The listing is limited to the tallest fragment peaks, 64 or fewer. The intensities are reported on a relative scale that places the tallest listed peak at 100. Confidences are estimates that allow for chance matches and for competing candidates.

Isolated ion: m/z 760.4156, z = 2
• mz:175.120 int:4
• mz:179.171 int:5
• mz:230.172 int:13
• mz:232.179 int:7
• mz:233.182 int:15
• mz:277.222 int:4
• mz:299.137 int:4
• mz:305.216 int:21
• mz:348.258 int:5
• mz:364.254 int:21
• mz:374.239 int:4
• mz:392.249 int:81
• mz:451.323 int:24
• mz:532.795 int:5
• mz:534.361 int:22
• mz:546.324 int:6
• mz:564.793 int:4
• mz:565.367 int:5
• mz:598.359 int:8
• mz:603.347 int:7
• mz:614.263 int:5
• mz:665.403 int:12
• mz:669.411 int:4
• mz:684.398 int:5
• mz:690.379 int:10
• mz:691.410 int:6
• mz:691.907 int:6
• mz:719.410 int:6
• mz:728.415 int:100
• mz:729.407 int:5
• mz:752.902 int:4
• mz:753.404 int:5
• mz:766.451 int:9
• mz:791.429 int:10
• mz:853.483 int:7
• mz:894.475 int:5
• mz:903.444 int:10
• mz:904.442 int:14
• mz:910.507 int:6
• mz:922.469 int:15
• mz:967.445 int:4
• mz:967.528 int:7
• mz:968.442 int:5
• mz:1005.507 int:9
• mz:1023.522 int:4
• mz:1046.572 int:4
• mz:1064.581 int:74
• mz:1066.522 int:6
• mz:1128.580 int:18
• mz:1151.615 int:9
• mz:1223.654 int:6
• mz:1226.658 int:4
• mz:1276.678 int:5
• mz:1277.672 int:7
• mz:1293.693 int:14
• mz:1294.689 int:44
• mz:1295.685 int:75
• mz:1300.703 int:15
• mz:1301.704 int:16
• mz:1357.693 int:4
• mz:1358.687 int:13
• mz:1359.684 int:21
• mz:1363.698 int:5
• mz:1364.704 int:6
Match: [TMTpro]-SPGGSTMM[Oxidation]K[TMTpro], 0.99
Calculated mass: 1518.8031 Da
Precursor error: +8.9 ppm
Intensity explained: 56%
From protein: Paralemmin-1 (Palm, Q9Z0P4)
Neutral mass: 1518.817 Da
Ion assignments: {"451.323": "y1", "598.359": "y2", "729.407": "y3", "1128.580": "y8", "564.793": "y8(2+)", "392.249": "b1", "546.324": "b3", "603.347": "b4", "690.379": "b5", "791.429": "b6", "922.469": "b7", "534.361": "y2-64", "665.403": "y3-64", "766.451": "y4-64", "853.483": "y5-64", "910.507": "y6-64", "967.528": "y7-64", "1064.581": "y8-64", "532.795": "y8-64(2+)", "1005.507": "b8-64", "364.254": "a1", "894.475": "a7", "728.415": "p-64(2+)", "299.137": "internal PGGS", "305.216": "tag ion"}

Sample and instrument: The sample was sourced from Mus musculus. Conditions of this sample: run type: fraction series; material: hippocampus; fraction: 1. Enzymatic digestion was performed using trypsin. The spectra come from Orbitrap Exploris 480, and fragmentation was by HCD.